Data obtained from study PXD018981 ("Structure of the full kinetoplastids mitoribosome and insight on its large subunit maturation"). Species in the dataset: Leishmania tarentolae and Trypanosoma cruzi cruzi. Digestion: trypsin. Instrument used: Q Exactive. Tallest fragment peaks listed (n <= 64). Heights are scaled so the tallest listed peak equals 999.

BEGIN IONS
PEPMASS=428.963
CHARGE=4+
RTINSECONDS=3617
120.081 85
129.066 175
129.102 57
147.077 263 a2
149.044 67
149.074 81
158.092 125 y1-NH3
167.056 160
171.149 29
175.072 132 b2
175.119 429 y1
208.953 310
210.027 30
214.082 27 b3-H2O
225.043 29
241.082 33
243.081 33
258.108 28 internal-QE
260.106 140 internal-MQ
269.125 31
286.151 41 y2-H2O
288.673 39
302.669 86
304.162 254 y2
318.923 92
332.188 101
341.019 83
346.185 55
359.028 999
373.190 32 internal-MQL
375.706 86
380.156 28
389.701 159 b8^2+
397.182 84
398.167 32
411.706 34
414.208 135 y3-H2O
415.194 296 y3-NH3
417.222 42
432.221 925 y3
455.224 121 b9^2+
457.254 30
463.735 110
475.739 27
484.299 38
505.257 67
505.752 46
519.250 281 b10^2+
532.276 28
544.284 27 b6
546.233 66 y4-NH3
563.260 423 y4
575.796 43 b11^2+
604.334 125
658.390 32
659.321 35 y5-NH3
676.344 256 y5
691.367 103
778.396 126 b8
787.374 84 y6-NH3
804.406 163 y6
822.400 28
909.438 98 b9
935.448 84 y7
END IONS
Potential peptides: {"SSGVRGPHMQLMQER": "99%"}
Modified residues: none; Chemical formula: C69H117N25O22S2; Calculated monoisotopic mass: 1711.8246 Da; Matched intensity: 58%; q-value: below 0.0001; Order not shown by the fragments: G3-G6, P7-H8